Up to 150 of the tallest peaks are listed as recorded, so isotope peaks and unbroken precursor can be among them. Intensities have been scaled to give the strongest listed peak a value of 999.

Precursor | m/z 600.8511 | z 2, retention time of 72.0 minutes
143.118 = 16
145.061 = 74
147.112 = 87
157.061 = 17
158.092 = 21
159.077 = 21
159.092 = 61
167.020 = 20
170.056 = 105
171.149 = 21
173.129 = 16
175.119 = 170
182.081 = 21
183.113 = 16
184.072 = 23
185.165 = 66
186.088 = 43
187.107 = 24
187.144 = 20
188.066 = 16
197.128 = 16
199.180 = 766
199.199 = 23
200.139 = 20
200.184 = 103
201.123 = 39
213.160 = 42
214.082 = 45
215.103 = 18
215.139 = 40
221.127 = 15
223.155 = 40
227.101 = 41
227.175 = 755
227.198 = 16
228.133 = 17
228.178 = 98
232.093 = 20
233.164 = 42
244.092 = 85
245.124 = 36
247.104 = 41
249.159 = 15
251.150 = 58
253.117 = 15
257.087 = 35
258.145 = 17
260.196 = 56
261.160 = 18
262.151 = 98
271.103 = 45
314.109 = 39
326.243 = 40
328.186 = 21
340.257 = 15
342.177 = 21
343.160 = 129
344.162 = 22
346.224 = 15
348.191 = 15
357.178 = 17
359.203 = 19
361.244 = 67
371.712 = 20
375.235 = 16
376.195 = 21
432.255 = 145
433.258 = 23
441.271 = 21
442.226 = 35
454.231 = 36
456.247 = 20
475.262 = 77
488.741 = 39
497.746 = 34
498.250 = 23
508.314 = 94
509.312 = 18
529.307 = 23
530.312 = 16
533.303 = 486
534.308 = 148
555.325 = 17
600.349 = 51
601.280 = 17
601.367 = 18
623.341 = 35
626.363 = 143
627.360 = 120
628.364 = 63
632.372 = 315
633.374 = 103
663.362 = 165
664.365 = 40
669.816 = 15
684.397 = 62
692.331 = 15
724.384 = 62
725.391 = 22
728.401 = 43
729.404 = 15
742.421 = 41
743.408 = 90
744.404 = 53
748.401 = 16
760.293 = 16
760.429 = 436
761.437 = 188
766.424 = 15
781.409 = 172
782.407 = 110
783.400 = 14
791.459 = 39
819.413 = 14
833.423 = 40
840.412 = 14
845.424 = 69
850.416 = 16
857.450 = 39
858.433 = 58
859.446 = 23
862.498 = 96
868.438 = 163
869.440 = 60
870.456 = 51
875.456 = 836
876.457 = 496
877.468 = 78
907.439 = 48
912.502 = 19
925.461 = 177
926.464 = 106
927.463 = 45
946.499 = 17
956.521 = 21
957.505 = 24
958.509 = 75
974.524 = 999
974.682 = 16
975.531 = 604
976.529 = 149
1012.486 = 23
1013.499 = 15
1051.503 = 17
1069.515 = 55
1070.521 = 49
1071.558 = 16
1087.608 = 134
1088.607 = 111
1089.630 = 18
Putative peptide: ILVDQVTGISR
Chance of being right: 99%
Mods: none; Chemical formula: C52H93N15O17; Calculated mass: 1199.6874 Da; Cleavages seen: 10 of 10; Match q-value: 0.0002; Observed mass: 1199.688 Da
Peak labels: 974.524 y9+ | 875.456 y8+ | 199.180 a2+ | 227.175 b2+ | 975.531 y9+ isotope | 876.457 y8+ isotope | 533.303 y5+ | 760.429 y7+ | 632.372 y6+ | 761.437 y7+ isotope | 175.119 y1+ | 976.529 y9+ 2nd isotope | 534.308 y5+ isotope | 432.255 y4+ | 1087.608 y10+ | 343.160 internal-VDQ | 1088.607 y10+ isotope | 633.374 y6+ isotope | 200.184 a2+ isotope | 262.151 y2+ | 228.178 b2+ isotope | 743.408 y7-NH3+ | 244.092 internal-DQ | 877.468 y8+ 2nd isotope | 185.165 internal-LV-CO | 858.433 y8-NH3+ | 213.160 internal-LV | 742.421 y7-H2O+ | 326.243 b3+ | 857.450 y8-H2O+ | 201.123 internal-VT | 245.124 y2-NH3+ | 442.226 internal-VDQV | 957.505 y9-NH3+ | 187.107 internal-VD-CO | 433.258 y4+ isotope | 344.162 internal-VDQ isotope | 441.271 b4+ | 159.077 internal-TG | 956.521 y9-H2O+ | 158.092 y1-NH3+ | 328.186 internal-LVD | 456.247 internal-LVDQ | 371.712 y7-H2O++ | 200.139 internal-QV-CO | 215.103 internal-VD | 258.145 internal-VTG | 228.133 internal-QV | 183.113 internal-VT-H2O | 375.235 y3+ | 173.129 internal-VT-CO

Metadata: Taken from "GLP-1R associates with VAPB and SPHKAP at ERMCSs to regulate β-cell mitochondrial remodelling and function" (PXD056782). Species of origin: Rattus norvegicus. Sample conditions: material: beta cell line (insulinoma cells); extract: anti-FLAG co-immunoprecipitate, on-bead tryptic digest. Protein digestion was performed with trypsin. The mass spectrometer used was Q Exactive, with HCD as the fragmentation method.